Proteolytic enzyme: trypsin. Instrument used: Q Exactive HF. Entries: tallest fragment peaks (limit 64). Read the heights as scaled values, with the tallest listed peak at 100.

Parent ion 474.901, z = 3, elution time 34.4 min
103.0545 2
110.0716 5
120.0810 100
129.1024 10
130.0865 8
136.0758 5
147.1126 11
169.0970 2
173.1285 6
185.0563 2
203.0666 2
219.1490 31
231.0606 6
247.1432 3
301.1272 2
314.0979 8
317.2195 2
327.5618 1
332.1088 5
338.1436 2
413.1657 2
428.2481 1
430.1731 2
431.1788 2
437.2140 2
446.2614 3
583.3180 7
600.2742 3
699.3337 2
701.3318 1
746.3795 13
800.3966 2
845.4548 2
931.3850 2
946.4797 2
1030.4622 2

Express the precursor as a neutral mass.
Applying (m/z − 1.00728) × 3 yields 1421.681 Da.

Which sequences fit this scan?
FVDDTVYHEAVK (0.99)

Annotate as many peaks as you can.
110.0716 → immonium H
120.0810 → immonium F
129.1024 → y1-H2O
130.0865 → y1-NH3
136.0758 → immonium Y
147.1126 → y1
203.0666 → internal-DD-CO
219.1490 → a2
231.0606 → internal-DD
247.1432 → b2
301.1272 → internal-YH
314.0979 → internal-DDT-H2O
317.2195 → y3
332.1088 → internal-DDT
338.1436 → internal-HEA
428.2481 → y4-H2O
430.1731 → internal-YHE
431.1788 → internal-VDDT
437.2140 → internal-HEAV
446.2614 → y4
583.3180 → y5
746.3795 → y6
845.4548 → y7